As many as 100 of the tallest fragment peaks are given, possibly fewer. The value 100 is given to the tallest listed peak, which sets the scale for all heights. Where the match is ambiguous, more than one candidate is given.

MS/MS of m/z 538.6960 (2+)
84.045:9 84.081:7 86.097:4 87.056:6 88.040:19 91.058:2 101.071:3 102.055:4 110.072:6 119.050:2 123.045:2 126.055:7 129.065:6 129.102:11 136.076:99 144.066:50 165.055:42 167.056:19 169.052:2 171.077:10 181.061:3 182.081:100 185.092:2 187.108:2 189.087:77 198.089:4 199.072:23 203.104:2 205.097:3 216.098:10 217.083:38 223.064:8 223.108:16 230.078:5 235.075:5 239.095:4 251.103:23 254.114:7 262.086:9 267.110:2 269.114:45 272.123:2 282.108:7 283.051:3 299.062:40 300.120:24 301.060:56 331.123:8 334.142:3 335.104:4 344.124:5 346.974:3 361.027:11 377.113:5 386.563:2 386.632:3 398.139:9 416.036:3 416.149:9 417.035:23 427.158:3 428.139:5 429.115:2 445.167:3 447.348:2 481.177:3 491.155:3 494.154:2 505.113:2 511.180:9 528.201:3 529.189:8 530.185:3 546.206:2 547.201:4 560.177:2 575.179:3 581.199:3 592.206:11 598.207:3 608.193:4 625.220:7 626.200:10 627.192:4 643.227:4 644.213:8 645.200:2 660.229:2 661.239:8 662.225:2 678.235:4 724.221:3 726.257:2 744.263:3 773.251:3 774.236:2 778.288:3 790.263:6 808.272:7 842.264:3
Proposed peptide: DTTNDNM[Oxidation]SY
Conf.: 0.99
Chemical formula: C41H61N11O21S
Calculated mass: 1075.3764 Da
Explained intensity: 53%
Measured neutral mass: 1075.377 Da
Interpreted peaks: 87.056: N immonium; 88.040: a1; 136.076: Y immonium; 182.081: y1; 185.092: int TT-H2O; 189.087: a2; 198.089: int TN-H2O; 199.072: b2-H2O; 203.104: int TT; 216.098: int TN; 217.083: b2; 230.078: int ND; 235.075: int M[Oxidation]S; 251.103: y2-H2O; 262.086: int NM[Oxidation]; 269.114: y2; 300.120: b3-H2O; 331.123: int TND; 377.113: int DNM[Oxidation]; 398.139: y3-H2O; 416.149: y3; 445.167: int TNDN; 491.155: int NDNM[Oxidation]; 529.189: b5-H2O; 530.185: y4; 547.201: b5; 643.227: b6-H2O; 644.213: b6-NH3; 661.239: b6; 790.263: b7-H2O; 808.272: b7

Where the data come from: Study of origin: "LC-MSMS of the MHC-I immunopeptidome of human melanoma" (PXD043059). This sample is of Homo sapiens origin. Conditions of this sample: extract: MHC class I immunoprecipitated peptides. No enzymatic digestion preceded the measurement of these peptides. Spectra were acquired on orbitrap.